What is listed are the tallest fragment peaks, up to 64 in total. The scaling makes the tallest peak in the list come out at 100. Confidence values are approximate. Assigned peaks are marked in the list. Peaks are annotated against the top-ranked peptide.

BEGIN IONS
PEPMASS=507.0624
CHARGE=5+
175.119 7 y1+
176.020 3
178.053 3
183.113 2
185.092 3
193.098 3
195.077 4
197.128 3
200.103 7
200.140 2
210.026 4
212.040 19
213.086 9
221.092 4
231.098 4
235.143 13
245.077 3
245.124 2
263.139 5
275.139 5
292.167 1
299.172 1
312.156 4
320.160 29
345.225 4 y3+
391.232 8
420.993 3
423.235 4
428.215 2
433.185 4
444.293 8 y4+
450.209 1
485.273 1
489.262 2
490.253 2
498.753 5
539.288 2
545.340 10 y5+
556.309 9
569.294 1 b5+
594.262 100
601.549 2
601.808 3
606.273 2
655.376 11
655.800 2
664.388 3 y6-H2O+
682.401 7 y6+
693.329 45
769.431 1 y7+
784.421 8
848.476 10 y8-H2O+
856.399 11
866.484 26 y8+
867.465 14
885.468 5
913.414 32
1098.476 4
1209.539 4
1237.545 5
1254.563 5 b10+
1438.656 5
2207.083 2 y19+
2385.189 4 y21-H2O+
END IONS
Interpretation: KPVDEYKD[Dehydrated]C[Carbamidomethyl]HLAQVPSHTVVAR
How sure: 65%
Other possibilities: none of these (prob. 35%)
Measured neutral mass: 2530.276 Da

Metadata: Derived from Homo sapiens. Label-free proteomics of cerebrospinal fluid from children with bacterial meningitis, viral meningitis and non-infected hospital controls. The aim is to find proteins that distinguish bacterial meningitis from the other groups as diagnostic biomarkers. Proteins were proteolysed with trypsin. Spectrometer: Q Exactive. Where isotope peaks gave a fragment's charge, it was converted to its singly charged m/z.